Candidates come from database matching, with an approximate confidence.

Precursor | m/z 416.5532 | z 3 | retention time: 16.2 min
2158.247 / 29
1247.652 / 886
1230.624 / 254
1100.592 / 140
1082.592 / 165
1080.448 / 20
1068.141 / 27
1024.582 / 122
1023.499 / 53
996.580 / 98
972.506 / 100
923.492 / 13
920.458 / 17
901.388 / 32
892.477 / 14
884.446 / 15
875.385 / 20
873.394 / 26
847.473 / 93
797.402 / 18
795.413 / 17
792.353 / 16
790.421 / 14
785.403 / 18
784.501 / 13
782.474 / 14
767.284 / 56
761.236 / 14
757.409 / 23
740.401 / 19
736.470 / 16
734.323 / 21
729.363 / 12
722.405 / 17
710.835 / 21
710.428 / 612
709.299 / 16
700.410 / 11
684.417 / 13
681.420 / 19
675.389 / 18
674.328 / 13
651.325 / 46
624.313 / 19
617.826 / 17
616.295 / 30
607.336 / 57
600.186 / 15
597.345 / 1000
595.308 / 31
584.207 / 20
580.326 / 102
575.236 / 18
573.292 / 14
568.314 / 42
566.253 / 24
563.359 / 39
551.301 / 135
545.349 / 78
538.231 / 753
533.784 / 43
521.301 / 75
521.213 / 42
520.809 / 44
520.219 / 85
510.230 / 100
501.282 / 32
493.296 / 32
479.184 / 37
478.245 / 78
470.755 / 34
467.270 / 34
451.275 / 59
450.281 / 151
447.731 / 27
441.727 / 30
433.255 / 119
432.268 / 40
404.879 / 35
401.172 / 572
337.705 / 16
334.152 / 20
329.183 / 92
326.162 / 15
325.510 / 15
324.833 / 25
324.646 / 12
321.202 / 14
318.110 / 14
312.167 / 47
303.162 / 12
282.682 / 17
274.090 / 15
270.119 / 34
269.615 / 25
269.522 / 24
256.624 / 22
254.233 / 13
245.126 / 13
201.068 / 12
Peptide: REDHLFRKF [firm, 99%]
Molecular formula: C57H86N18O14
Calculated monoisotopic mass: 1246.6571 Da
Precursor mass error: -15.5 ppm
Bond coverage: 5 of 8
Source protein: HLA class II histocompatibility antigen, DR alpha chain (HLA-DRA, P01903)
Protein positions: 165-173
Organism: Homo sapiens
Identified fragments: b4(2+) (269.615); b5(2+) (326.162); b3 (401.172); y3-H2O (432.268); y3-NH3 (433.255); y3 (450.281); a4 (510.230); b4-H2O (520.219); b4-NH3 (521.213); b4 (538.231); internal-LFRK (545.349); y4-NH3 (580.326); y4 (597.345); b5 (651.325); y5 (710.428); y6 (847.473); b8 (1082.592); precursor (1247.652)

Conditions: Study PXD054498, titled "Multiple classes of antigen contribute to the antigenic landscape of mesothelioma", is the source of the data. The sample was sourced from Homo sapiens. No protease was used to prepare these peptides. Mass spectrometer: Bruker Daltonics timsTOF series.